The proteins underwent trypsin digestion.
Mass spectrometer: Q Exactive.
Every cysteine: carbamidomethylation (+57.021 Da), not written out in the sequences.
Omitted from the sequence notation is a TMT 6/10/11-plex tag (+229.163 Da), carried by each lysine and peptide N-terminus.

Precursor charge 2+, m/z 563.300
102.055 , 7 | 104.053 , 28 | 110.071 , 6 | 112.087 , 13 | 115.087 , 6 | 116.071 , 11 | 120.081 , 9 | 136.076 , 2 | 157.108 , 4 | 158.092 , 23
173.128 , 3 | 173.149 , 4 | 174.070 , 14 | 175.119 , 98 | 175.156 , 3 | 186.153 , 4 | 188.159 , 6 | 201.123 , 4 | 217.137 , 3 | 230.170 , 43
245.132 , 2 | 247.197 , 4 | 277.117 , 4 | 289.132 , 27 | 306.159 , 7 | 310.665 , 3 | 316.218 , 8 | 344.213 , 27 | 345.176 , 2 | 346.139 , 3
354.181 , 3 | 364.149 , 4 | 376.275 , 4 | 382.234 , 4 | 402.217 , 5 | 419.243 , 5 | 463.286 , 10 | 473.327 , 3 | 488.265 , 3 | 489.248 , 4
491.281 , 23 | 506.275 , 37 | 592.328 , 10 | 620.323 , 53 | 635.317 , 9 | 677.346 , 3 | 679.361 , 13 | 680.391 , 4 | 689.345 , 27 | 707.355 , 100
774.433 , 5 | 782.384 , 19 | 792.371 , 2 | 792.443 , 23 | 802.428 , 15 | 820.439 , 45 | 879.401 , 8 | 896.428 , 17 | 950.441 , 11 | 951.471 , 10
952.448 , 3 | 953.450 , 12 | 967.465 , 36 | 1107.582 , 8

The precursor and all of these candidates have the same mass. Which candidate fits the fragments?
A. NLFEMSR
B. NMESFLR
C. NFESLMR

NFESLMR, candidate C.

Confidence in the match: 99%
Assignments: 175.12 (y1 +R), 306.16 (y2 +M), 419.24 (y3 +L), 506.28 (y4 +S), 635.32 (y5 +E), 782.38 (y6 +F), 344.21 (b1 +N), 491.28 (b2 +F), 620.32 (b3 +E), 707.36 (b4 +S), 820.44 (b5 +L), 951.47 (b6 +M), 157.11 (y1-H2O), 158.09 (y1-NH3), 289.13 (y2-NH3), 402.22 (y3-NH3), 488.27 (y4-H2O), 489.25 (y4-NH3), 689.35 (b4-H2O), 802.43 (b5-H2O), 316.22 (a1), 463.29 (a2), 592.33 (a3), 679.36 (a4), 792.44 (a5), 173.13 (internal SL-CO), 201.12 (internal SL), 217.14 (internal LM-CO), 245.13 (internal LM), 277.12 (internal FE), 346.14 (internal FES-H2O), 364.15 (internal FES), 102.06 (imm E), 104.05 (imm M), 112.09 (imm R-NH3), 120.08 (imm F), 230.17 (whole tag)